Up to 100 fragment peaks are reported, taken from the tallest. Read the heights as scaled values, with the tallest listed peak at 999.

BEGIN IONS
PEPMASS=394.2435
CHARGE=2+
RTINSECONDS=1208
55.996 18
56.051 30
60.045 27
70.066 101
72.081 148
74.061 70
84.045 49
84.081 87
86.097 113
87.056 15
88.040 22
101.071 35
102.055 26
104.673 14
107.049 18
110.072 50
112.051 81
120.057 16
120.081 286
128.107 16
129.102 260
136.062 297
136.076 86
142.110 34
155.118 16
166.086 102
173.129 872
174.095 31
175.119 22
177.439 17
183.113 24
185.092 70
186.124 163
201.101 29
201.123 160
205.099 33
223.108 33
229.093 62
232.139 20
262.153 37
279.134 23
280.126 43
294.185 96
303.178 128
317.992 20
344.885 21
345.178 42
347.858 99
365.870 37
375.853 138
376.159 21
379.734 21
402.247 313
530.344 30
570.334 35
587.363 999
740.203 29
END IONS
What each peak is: 175.119 y1 +R | 232.139 y2 +G | 303.178 y3 +A | 402.247 y4 +V | 530.344 y5 +K | 587.363 y6 +G | 294.185 y6++ | 201.123 b2 +TV | 570.334 y6-NH3 | 183.113 b2-H2O | 74.061 a1 | 173.129 a2 | 186.124 GK internal | 72.081 V immonium | 84.081 K-NH3 immonium
Best hit: TVGKVAGR, probability 99%
Mods: none
Chemical formula: C33H62N12O10
Theoretical neutral mass: 786.4712 Da
Explained intensity: 56%
Backbone bonds with an ion: 6 of 7
Precursor neutral mass: 786.472 Da
Stretches of unproven order: T1-V2

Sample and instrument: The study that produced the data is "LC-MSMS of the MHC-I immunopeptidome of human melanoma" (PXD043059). The sample was prepared from Homo sapiens. The sample: extract: MHC class I immunoprecipitated peptides. The experiment did not involve protease digestion of the sample. Note that the instrument was orbitrap.